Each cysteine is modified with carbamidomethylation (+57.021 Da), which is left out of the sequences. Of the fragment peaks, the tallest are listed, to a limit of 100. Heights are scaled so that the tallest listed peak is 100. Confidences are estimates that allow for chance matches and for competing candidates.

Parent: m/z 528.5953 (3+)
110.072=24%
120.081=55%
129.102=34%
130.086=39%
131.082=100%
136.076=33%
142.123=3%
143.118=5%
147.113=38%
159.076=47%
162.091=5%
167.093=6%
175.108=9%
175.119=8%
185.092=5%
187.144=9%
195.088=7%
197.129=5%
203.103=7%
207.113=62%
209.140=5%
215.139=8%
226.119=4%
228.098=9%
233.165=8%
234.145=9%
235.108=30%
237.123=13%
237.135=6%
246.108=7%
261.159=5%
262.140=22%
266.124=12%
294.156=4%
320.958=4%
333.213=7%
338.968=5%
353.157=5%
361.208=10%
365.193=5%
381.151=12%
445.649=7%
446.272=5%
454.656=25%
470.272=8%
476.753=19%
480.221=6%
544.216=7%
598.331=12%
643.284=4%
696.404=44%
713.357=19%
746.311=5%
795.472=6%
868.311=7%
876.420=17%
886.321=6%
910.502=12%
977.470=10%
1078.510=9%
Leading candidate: SASFLTTYDAGHVSK, probability 99%
Modified residues: none; Elemental formula: C70H106N18O24; Calculated monoisotopic mass: 1582.7627 Da; Error: +0.8 ppm; Explained intensity: 74%; Cleavages seen: 11 of 14; Source protein: Lysosome-associated membrane glycoprotein 1 (Lamp1, P14562); Taxon: Rattus norvegicus; Precursor neutral mass: 1582.764 Da; Specificity: one end was not made by the enzyme; Order not fixed by the main ion series: S1-A2, F4-L5, A10-G11
Matched peaks: 110.072 = immonium H | 120.081 = immonium F | 129.102 = y1-H2O | 130.086 = y1-NH3 | 131.082 = a2 | 136.076 = immonium Y | 147.113 = y1 | 159.076 = b2 | 167.093 = internal-GH-CO | 175.108 = internal-TT-CO | 185.092 = internal-TT-H2O | 187.144 = internal-LT-CO | 195.088 = internal-GH | 197.129 = internal-LT-H2O | 203.103 = internal-TT | 207.113 = internal-SF-CO | 209.140 = internal-HV-CO | 215.139 = internal-LT | 228.098 = b3-H2O | 233.165 = internal-FL-CO | 234.145 = y2 | 235.108 = internal-SF | 237.135 = internal-HV | 246.108 = b3 | 261.159 = internal-FL | 266.124 = internal-AGH | 294.156 = internal-GHV | 333.213 = y3 | 365.193 = internal-AGHV | 381.151 = internal-DAGH | 470.272 = y4 | 598.331 = y6 | 713.357 = y7 | 876.420 = y8 | 977.470 = y9 | 1078.510 = y10

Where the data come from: In terms of species, the sample is from Rattus norvegicus. Sample details: method: nanoLC-MS/MS, data-dependent acquisition, label-free. Digestion enzyme: trypsin.